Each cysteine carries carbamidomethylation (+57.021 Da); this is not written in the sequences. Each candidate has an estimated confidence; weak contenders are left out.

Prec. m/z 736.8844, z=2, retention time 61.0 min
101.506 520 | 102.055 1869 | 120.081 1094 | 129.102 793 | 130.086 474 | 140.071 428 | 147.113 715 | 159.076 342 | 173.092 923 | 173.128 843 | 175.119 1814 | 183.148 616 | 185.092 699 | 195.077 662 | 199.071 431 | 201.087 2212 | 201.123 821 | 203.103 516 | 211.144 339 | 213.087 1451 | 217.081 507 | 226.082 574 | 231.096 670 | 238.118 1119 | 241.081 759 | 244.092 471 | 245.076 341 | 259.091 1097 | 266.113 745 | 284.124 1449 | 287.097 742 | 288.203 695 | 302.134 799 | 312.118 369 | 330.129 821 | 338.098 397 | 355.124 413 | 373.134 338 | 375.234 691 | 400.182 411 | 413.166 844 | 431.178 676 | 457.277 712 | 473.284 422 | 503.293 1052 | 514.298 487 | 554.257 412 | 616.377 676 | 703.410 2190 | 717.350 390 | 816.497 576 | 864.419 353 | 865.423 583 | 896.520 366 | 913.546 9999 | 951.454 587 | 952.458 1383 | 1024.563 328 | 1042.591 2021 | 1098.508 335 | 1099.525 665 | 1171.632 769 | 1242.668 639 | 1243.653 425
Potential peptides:
- ETAEEPLSIQSLR (confidence 99%)
Chemical formula: C62H105N17O24; Theoretical neutral mass: 1471.7518 Da; Precursor mass error: +1.6 ppm; Matched intensity: 70%; Cleavages seen: 11 of 12; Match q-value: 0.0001; Protein: BBSome complex member BBS1 (BBS1, Q8NFJ9); Protein's organism: Homo sapiens; Measured neutral mass: 1471.754 Da; Residues the ladder does not order: E1-T2
Labelled peaks: 102.06 a1; 173.09 internal-TA; 173.13 internal-LS-CO; 175.12 y1; 183.15 internal-PL-CO; 201.09 internal-AE; 201.12 internal-LS; 203.10 a2; 211.14 internal-PL; 213.09 b2-H2O; 231.10 b2; 241.08 internal-EE-H2O; 259.09 internal-EE; 284.12 b3-H2O; 288.20 y2; 302.13 b3; 312.12 internal-AEE-H2O; 330.13 internal-AEE; 375.23 y3; 413.17 b4-H2O; 431.18 b4; 457.28 y8++; 503.29 y4; 616.38 y5; 703.41 y6; 816.50 y7; 896.52 y8-NH3; 913.55 y8; 952.46 b9-H2O; 1042.59 y9; 1171.63 y10; 1242.67 y11
Likely also present: ENEFSFEDNAIR, charge 2, m/z 735.83; its peaks: 244.09 b2; 373.13 b3; 473.28 y4; 717.35 y6; 864.42 y7; 951.45 y8

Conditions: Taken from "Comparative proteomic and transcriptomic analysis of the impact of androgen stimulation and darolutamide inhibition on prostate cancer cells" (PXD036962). Taxonomy: Homo sapiens. The sample: strain: VCaP; material: prostate cancer cell line. For digestion, trypsin was used. Fragmentation by HCD; spectra measured on Q Exactive Plus.